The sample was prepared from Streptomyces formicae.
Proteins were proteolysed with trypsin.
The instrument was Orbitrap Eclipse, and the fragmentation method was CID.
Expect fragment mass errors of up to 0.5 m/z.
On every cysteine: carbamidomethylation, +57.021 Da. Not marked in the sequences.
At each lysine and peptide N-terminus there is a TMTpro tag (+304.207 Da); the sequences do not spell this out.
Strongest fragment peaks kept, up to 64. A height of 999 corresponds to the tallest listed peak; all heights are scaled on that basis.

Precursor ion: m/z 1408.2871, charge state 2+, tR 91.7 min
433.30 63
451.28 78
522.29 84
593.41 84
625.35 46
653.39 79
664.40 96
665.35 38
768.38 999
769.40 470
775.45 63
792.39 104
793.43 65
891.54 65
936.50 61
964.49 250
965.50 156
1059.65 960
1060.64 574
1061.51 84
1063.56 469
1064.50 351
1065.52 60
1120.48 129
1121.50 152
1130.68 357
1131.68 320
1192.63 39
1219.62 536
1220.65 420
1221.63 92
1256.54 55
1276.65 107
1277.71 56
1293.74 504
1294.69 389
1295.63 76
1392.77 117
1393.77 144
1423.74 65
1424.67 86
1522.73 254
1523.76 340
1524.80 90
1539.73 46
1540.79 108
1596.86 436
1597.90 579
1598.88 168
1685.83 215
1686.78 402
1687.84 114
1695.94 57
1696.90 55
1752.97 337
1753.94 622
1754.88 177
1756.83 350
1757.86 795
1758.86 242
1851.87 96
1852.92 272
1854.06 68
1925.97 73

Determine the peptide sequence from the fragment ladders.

Precursor m/z = 1408.2871, charge = 2+, neutral mass = 2814.560 Da.

We read the y series from the C-terminus, starting from water plus a proton (19.018):
y1 451.28: +432.26 = K(+304.21)
y2 522.29: +71.01 = A
y3 593.41: +71.12 = A
y4 664.40: +70.99 = A
y5 792.39: +127.99 = Q
y6 891.54: +99.15 = V
y8 1059.65: +168.11 = a gap, perhaps A + P
y9 1130.68: +71.03 = A
y10 1293.74: +163.06 = Y
y11 1392.77: +99.03 = V
y12 1539.73: +146.96 = F
y13 1596.86: +57.13 = G
y14 1695.94: +99.08 = V
y15 1752.97: +57.03 = G
y16 1851.87: +98.90 = V
End of the y ladder to MH+: 963.70 = an unread stretch

Take a proton (1.007) as the start and read the b series from the N-terminus:
b(n) 653.39: +652.38 = an unread stretch
b(n) 768.38: +114.99 = D
b(n) 964.49: +196.11 = a gap, perhaps P + V
b(n) 1063.56: +99.07 = V
b(n) 1120.48: +56.92 = G
b(n) 1219.62: +99.14 = V
b(n) 1276.65: +57.03 = G
b(n) 1423.74: +147.09 = F
b(n) 1522.73: +98.99 = V
b(n) 1685.83: +163.10 = Y
b(n) 1756.83: +71.00 = A

Together the steps give [652.38]D[196.11]VGVGFVYA[168.11]VQAAAK, with each open stretch written as its mass.

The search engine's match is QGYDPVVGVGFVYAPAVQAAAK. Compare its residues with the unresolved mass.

652.38 Da is (tmtpro)-QGY, whose residues add up to 652.351.
196.11 Da is PV, whose residues add up to 196.121.
168.11 Da is PA, whose residues add up to 168.090.
The peptide's calculated mass is 2814.557 Da.

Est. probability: 0.99
Marked peaks: 451.28: y(1) | 522.29: y(2) | 593.41: y(3) | 625.35: a(3) | 653.39: b(3) | 664.40: y(4) | 665.35: y(4) 13C | 768.38: b(4) | 769.40: b(4) 13C | 775.45: y(5)-NH3 | 792.39: y(5) | 793.43: y(5) 13C | 891.54: y(6) | 936.50: a(6) | 964.49: b(6) | 965.50: b(6) 13C | 1059.65: y(8) | 1060.64: y(8) 13C | 1063.56: b(7) | 1064.50: b(7) 13C | 1120.48: b(8) | 1130.68: y(9) | 1131.68: y(9) 13C | 1192.63: y(21)(2+) | 1219.62: b(9) | 1220.65: b(9) 13C | 1276.65: b(10) | 1277.71: b(10) 13C | 1293.74: y(10) | 1294.69: y(10) 13C | 1392.77: y(11) | 1423.74: b(11) | 1522.73: b(12) | 1539.73: y(12) | 1596.86: y(13) | 1685.83: b(13) | 1695.94: y(14) | 1696.90: y(14) 13C | 1752.97: y(15) | 1756.83: b(14) | 1851.87: y(16)